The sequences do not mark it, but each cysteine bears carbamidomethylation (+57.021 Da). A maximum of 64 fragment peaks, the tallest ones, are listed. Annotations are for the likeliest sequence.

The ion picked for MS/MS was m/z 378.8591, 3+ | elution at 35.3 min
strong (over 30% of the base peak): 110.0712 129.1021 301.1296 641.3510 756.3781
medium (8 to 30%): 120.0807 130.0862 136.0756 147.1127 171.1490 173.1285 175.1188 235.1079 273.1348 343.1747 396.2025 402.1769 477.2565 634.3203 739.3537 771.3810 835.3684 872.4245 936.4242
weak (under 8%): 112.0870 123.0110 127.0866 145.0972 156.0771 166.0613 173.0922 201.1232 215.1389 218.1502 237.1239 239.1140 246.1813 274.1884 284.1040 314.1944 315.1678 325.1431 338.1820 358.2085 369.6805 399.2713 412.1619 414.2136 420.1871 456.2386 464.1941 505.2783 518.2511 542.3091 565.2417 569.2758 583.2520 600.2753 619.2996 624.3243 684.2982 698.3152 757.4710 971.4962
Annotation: 147.1127 = y1; 218.1502 = y2; 569.2758 = y5; 698.3152 = y6; 835.3684 = y7; 936.4242 = y8; 518.2511 = y9^2+; 129.1021 = y1-H2O; 130.0862 = y1-NH3; 201.1232 = y2-NH3; 505.2783 = y5-CH4SO; 634.3203 = y6-CH4SO; 771.3810 = y7-CH4SO; 872.4245 = y8-CH4SO; 971.4962 = y9-CH4SO; 171.1490 = a2; 338.1820 = VTH internal; 110.0712 = H immonium; 120.0807 = F immonium
Putative peptide: VVTHEM(ox)GFAK
Posterior probability: 0.99
Other candidates: none in contention
Mods: oxidation on M6; Formula: C50H79N13O15S; Theoretical neutral mass: 1133.5539 Da; Precursor error: +1.4 ppm; Explained intensity: 34%; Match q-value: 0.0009; Order not fixed by the main ion series: M6-F8

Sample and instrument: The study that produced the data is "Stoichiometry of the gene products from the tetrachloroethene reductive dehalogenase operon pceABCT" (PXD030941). The protein sample was treated with trypsin for digestion. Run on Orbitrap Exploris 480.